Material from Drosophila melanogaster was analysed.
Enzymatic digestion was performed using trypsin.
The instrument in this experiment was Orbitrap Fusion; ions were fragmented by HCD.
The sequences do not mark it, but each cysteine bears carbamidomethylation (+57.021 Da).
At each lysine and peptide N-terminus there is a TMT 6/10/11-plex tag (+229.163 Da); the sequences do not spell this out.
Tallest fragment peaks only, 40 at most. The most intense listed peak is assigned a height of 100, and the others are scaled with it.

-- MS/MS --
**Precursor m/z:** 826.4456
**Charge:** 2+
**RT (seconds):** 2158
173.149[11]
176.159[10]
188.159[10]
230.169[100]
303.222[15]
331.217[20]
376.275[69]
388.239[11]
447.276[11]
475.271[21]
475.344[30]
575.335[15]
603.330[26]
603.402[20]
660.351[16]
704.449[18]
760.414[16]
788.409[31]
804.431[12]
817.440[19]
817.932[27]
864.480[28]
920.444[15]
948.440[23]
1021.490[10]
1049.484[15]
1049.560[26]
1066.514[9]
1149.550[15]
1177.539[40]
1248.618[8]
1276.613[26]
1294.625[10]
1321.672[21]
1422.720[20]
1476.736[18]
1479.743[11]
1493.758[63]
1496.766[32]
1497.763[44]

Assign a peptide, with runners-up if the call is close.
TGSQGQCTQVK [very strong]

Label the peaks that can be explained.
intact tag (230.169), a1 (303.222), b1 (331.217), y1 (376.275), b2 (388.239), a3 (447.276), b3 (475.271), y2 (475.344), a4 (575.335), b4 (603.330), y3 (603.402), b5 (660.351), y4 (704.449), a6 (760.414), b6 (788.409), prec-H2O++ (817.440), prec-NH3++ (817.932), y5 (864.480), a7 (920.444), b7 (948.440), a8 (1021.490), b8 (1049.484), y7 (1049.560), a9 (1149.550), b9 (1177.539), a10 (1248.618), b10 (1276.613), y10 (1321.672)

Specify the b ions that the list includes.
b1, b2, b3, b4, b5, b6, b7, b8, b9 and b10.